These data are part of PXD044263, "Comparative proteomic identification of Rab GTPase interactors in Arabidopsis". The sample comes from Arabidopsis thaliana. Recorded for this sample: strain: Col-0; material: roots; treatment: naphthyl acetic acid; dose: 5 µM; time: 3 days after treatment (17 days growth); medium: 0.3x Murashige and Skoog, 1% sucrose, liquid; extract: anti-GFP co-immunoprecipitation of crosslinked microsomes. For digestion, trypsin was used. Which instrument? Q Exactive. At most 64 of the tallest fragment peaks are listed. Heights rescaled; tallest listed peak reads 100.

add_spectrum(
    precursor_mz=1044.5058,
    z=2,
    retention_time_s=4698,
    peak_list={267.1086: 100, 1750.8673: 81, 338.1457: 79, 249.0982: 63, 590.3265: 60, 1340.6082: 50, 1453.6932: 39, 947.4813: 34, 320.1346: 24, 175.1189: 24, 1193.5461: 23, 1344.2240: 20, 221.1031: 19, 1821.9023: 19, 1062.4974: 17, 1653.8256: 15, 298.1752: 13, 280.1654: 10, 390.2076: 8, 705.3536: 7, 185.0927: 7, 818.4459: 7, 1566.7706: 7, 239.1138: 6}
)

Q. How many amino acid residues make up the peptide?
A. The peptide is 19 residues long.

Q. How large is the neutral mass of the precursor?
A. Applying (m/z − 1.00728) × 2 yields 2086.997 Da.

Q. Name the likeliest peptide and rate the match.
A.
* EHAPSIIFMDEIDSIGSAR (confidence 0.99)

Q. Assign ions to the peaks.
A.
| m/z | ion |
|---|---|
| 175.1189 | y1 |
| 185.0927 | internal PS |
| 239.1138 | a2 |
| 249.0982 | b2-H2O |
| 267.1086 | b2 |
| 280.1654 | internal PSI-H2O |
| 298.1752 | internal PSI |
| 320.1346 | b3-H2O |
| 338.1457 | b3 |
| 390.2076 | y4 |
| 590.3265 | y6 |
| 705.3536 | y7 |
| 818.4459 | y8 |
| 947.4813 | y9 |
| 1062.4974 | y10 |
| 1193.5461 | y11 |
| 1340.6082 | y12 |
| 1453.6932 | y13 |
| 1566.7706 | y14 |
| 1653.8256 | y15 |
| 1750.8673 | y16 |
| 1821.9023 | y17 |

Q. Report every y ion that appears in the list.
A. y1, y4, y6, y7, y8, y9, y10, y11, y12, y13, y14, y15, y16 and y17.

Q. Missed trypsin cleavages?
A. None were missed.